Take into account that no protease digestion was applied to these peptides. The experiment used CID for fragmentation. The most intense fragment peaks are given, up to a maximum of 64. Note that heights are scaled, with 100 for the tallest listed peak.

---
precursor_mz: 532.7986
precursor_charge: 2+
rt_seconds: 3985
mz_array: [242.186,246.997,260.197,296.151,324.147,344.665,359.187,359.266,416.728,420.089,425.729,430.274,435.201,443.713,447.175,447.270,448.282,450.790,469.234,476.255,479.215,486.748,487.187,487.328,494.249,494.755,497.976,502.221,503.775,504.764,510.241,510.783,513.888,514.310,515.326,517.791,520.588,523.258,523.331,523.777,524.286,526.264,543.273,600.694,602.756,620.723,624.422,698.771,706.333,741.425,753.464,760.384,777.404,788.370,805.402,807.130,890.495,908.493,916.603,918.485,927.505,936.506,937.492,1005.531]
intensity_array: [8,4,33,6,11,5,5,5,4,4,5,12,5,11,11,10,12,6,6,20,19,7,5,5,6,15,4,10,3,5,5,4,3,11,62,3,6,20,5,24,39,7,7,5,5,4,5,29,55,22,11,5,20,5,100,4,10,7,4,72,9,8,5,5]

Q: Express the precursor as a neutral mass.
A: The m/z less the proton mass (1.00728), all multiplied by 2, is 1063.583 Da.

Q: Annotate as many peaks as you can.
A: y2-H2O+ 242.186, y2+ 260.197, b6-H2O++ 344.665, b3+ 359.187, y3+ 359.266, precursor-NH3++ 524.286, b5+ 543.273, b6+ 706.333, a7+ 777.404, b7-NH3+ 788.370, b7+ 805.402, a8+ 890.495, y8+ 908.493, b8+ 918.485

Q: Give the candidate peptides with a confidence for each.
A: RMAPSYVLK
Confidence in the match: 99%

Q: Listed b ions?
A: b3, b5, b6, b7 and b8.

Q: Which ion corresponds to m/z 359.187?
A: It is b3+ at m/z 359.187: the first 3 residues (RMA), charge 1+.

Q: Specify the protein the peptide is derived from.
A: Ubiquitin carboxyl-terminal hydrolase 20 (USP20, Q9Y2K6), residues 416 to 424.

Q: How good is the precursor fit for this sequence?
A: Expected m/z 532.7997; deviation -2.1 ppm.